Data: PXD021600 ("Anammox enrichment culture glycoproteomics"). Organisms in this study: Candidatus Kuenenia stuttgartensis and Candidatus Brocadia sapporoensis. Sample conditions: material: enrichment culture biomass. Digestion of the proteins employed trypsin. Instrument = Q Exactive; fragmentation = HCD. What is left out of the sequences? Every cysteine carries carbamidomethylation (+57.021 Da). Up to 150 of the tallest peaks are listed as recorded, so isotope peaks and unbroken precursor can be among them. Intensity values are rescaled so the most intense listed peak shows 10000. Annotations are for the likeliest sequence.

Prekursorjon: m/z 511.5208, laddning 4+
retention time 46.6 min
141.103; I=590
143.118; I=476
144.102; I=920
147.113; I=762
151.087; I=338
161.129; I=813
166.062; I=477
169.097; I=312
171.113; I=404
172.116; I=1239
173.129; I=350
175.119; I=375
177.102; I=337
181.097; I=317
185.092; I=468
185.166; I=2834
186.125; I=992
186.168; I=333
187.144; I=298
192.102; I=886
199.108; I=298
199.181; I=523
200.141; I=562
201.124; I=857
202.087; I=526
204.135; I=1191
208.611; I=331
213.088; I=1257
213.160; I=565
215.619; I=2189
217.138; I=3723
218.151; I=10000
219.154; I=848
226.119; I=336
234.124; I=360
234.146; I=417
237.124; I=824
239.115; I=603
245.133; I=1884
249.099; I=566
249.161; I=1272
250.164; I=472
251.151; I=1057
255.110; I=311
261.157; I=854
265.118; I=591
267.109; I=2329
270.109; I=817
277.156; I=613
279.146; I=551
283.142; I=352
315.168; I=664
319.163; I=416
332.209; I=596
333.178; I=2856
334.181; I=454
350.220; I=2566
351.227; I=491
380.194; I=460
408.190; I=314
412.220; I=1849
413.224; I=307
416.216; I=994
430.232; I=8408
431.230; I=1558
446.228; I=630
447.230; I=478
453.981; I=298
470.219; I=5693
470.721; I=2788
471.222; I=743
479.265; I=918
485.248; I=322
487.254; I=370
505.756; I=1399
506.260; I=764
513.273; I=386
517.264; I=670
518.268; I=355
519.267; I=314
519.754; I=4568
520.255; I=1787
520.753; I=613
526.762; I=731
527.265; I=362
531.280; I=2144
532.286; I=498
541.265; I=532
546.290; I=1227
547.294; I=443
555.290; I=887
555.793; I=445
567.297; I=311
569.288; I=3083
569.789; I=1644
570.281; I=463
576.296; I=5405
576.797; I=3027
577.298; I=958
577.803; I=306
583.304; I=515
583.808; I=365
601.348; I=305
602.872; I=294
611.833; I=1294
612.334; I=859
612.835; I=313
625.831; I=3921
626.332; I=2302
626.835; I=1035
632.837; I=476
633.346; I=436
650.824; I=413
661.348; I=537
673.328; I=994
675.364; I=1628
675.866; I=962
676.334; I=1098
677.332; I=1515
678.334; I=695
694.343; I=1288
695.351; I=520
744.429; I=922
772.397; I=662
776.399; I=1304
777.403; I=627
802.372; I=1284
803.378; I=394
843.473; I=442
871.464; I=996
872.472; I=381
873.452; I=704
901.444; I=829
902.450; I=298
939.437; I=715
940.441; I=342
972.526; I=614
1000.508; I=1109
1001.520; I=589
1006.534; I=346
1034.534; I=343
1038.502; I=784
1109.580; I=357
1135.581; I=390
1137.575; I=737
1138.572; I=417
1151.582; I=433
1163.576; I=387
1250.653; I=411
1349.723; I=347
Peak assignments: nothing assigned
Best hit: unidentified
Neutral mass: 2042.054 Da